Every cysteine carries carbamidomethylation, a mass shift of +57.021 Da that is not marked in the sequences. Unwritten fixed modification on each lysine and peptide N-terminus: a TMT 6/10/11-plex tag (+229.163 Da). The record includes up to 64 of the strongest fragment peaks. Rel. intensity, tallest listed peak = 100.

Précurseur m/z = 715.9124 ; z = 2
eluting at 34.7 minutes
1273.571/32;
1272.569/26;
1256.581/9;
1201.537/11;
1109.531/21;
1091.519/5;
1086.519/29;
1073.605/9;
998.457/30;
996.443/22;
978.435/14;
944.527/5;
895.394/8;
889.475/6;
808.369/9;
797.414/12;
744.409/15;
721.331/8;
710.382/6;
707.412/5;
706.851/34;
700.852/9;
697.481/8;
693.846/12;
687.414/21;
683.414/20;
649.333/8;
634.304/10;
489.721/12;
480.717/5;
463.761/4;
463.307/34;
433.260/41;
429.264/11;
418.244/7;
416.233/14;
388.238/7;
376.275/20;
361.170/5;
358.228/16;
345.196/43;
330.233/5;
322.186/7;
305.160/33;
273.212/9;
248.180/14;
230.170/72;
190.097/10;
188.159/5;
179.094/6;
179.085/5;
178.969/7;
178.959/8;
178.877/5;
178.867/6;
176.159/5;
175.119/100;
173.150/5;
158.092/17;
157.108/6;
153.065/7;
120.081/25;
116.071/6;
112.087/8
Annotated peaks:
y1 +R	175.12
y7	687.41
y9 +SD	889.48
y11 +AL	1073.61
b1 +Q	358.23
b2 +A	429.26
b5 +LSD	744.41
b7 +SL	944.53
y1-H2O	157.11
y1-NH3	158.09
a1	330.23
immonium R-NH3	112.09
tag ion	230.17
Call: QALSDSLLAAGR [99%]
Precursor error: +0.7 ppm; Intensity explained: 29%; Observed mass: 1429.810 Da

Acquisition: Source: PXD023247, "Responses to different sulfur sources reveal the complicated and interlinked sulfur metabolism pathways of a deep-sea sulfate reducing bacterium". Derived from Oceanidesulfovibrio marinus. Recorded for this sample: run type: fraction series; strain: CS1; material: cells. The protein sample was treated with trypsin for digestion. Which instrument and fragmentation? Q Exactive Plus and HCD.